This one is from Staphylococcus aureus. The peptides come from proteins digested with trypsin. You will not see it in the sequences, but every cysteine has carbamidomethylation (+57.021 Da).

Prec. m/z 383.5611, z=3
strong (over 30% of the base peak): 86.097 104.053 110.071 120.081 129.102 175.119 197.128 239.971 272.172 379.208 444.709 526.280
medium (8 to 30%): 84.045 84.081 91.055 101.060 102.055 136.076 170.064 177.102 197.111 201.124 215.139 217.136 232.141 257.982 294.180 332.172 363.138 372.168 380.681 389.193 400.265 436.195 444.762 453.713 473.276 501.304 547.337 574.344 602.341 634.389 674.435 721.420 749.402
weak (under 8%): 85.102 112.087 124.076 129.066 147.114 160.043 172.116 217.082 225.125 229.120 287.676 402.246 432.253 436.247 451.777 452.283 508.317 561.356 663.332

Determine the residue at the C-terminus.
R = arginine.

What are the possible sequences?
FIRGGAFKPR [confident]

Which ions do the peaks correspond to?
immonium K-NH3 84.081
immonium L/I 86.097
immonium R-NH3 112.087
immonium F 120.081
y_1 175.119
y_2 272.172
y_3 400.265
y_8-NH3(2+) 436.247
y_8(2+) 444.762
y_9(2+) 501.304
y_4 547.337
a_6 574.344
b_6 602.341

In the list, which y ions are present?
y1, y2, y3, y4, y8 and y9.

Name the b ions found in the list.
b6.

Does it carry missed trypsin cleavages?
Uncut after R3; total 1.

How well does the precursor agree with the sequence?
m/z (calc) = 383.5611; error = 0.0 ppm.